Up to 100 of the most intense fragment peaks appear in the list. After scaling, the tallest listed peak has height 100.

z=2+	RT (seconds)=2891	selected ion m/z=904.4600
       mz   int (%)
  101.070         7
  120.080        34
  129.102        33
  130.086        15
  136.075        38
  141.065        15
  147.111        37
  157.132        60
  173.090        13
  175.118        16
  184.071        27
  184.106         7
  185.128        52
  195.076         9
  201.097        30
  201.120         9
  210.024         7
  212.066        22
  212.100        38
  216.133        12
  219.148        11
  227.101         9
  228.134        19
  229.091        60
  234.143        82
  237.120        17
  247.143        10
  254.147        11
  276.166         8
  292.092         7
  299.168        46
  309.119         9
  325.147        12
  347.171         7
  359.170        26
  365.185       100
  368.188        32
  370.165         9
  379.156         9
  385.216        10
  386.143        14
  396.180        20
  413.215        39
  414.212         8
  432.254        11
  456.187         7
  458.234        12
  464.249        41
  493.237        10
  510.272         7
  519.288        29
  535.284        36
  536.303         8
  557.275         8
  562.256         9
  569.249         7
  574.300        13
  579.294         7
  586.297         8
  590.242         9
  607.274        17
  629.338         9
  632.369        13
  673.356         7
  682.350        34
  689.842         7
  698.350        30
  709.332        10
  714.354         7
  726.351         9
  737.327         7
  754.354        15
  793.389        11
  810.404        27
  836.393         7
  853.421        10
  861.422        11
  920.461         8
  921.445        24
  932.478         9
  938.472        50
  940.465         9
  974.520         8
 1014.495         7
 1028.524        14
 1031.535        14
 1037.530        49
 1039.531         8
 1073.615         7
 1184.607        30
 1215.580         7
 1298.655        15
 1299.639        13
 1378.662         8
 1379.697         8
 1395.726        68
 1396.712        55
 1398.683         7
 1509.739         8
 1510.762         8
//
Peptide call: ALNNPNFVQQFAVMSK
Assignment confidence: firm
Chemical formula: C81H126N22O23S
Theoretical neutral mass: 1806.9087 Da
Intensity explained: 66%
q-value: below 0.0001
Neutral mass: 1806.905 Da
Order not fixed by the main ion series: A1-L2
Peak labels: {"101.070": "immonium Q", "120.080": "immonium F", "129.102": "y1-H2O", "130.086": "y1-NH3", "147.111": "y1", "157.132": "a2", "184.106": "int NP-CO", "185.128": "b2", "201.097": "int NN-CO", "212.100": "int NP", "216.133": "y2-H2O", "219.148": "int FV-CO", "228.134": "int LN", "229.091": "int NN", "234.143": "y2", "247.143": "int FV", "299.168": "b3", "347.171": "y3-H2O", "359.170": "int PNF", "365.185": "y3", "385.216": "a4", "396.180": "b4-NH3", "413.215": "b4", "458.234": "int PNFV", "464.249": "y4", "493.237": "b5-NH3", "510.272": "b5", "535.284": "y5", "586.297": "int PNFVQ", "607.274": "b6-NH3", "682.350": "y6", "689.842": "y12-NH3 2+", "698.350": "y12 2+", "714.354": "int PNFVQQ", "754.354": "b7-NH3", "793.389": "y7-NH3", "810.404": "y7", "853.421": "b8-NH3", "920.461": "y8-H2O", "921.445": "y8-NH3", "938.472": "y8", "1037.530": "y9", "1184.607": "y10", "1298.655": "y11", "1378.662": "y12-NH3", "1395.726": "y12", "1509.739": "y13"}

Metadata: The biological material was derived from Arabidopsis thaliana. The sample: strain: Col-0; material: seedling nuclei; time: 15-day-old seedlings; medium: MS medium with 1% sucrose; extract: nuclear protein extract. Protease used: trypsin. Note that the instrument was Q Exactive Plus.